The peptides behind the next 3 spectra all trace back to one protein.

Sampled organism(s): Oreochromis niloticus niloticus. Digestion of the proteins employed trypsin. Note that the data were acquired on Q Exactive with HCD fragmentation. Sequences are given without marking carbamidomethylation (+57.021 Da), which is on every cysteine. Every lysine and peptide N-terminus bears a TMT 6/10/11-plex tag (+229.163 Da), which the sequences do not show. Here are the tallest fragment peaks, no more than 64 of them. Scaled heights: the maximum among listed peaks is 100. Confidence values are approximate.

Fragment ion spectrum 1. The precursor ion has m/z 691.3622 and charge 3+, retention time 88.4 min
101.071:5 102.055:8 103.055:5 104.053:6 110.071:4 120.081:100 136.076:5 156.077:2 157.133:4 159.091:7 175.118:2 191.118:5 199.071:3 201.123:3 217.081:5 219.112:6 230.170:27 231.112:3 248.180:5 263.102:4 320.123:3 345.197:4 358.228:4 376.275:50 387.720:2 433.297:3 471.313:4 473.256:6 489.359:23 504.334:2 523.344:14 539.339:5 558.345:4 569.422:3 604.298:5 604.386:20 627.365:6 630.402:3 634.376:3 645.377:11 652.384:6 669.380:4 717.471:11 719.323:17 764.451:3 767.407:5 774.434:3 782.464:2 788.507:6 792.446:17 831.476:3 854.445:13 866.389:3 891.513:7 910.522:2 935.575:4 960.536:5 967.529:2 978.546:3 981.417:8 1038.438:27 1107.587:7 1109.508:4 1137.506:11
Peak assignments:
376.275,y1
489.359,y2
604.386,y3
717.471,y4
788.507,y5
935.575,y6
345.197,b1
473.256,b2
604.298,b3
719.323,b4
866.389,b5
981.417,b6
1038.438,b7
1137.506,b8
1109.508,a8
191.118,int FA-CO
219.112,int FA
263.102,int DF
320.123,int FDG
101.071,immonium Q
104.053,immonium M
120.081,immonium F
230.170,intact tag
Best candidate: DQMDFDGVFALDLK - 0.99

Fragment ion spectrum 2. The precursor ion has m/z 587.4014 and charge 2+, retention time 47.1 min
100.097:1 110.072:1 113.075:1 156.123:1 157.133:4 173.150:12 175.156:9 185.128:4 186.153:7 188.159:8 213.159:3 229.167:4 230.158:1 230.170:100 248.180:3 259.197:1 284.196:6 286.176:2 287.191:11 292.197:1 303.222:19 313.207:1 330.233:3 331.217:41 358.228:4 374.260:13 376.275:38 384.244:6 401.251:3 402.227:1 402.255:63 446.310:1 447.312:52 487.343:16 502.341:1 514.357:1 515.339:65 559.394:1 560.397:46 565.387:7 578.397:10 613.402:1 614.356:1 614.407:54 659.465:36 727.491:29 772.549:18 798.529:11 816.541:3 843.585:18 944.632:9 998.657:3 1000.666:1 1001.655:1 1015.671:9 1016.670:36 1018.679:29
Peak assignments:
376.275,y1
447.312,y2
560.397,y3
659.465,y4
330.233,y4++
772.549,y5
843.585,y6
331.217,b1
402.255,b2
515.339,b3
614.407,b4
727.491,b5
798.529,b6
384.244,b2-H2O
303.222,a1
374.260,a2
487.343,a3
578.397,precursor-H2O++
157.133,int AI-CO
185.128,int AI
213.159,int IV
284.196,int AIV
230.170,intact tag
Best candidate: TAIVIAK - 0.99

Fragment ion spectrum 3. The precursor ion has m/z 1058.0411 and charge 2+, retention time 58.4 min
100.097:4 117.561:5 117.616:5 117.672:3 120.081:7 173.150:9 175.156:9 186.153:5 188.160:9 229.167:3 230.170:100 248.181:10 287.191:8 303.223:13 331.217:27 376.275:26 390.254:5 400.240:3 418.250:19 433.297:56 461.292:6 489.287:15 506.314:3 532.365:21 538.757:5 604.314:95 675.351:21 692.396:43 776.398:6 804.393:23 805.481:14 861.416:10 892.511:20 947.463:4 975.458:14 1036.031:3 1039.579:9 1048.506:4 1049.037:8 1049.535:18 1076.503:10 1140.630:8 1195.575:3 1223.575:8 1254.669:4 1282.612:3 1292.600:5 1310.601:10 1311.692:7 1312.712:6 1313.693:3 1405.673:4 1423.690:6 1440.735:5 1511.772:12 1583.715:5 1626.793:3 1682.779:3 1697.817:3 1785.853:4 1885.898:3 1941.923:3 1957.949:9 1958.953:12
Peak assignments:
376.275,y1
433.297,y2
532.365,y3
692.396,y4
805.481,y5
892.511,y6
1039.579,y7
1140.630,y8
1254.669,y9
1311.692,y10
1440.735,y11
1511.772,y12
1626.793,y13
331.217,b1
418.250,b2
489.287,b3
604.314,b4
675.351,b5
804.393,b6
861.416,b7
975.458,b8
1076.503,b9
1223.575,b10
1310.601,b11
1423.690,b12
1583.715,b13
1682.779,b14
400.240,b2-H2O
1292.600,b11-H2O
1405.673,b12-H2O
303.223,a1
390.254,a2
461.292,a3
776.398,a6
947.463,a8
1048.506,a9
1195.575,a10
1282.612,a11
1049.037,precursor-H2O++
1049.535,precursor-NH3++
120.081,immonium F
230.170,intact tag
Best candidate: TSADAEGNTFSICVGK - 0.99

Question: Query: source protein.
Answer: Profilin (pfn1, A0A669DI28).

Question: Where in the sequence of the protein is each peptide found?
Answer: DQMDFDGVFALDLK (78-91), TSADAEGNTFSICVGK (92-107), TAIVIAK (110-116).

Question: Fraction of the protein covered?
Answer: That is 37 of 142 residues, so 26%.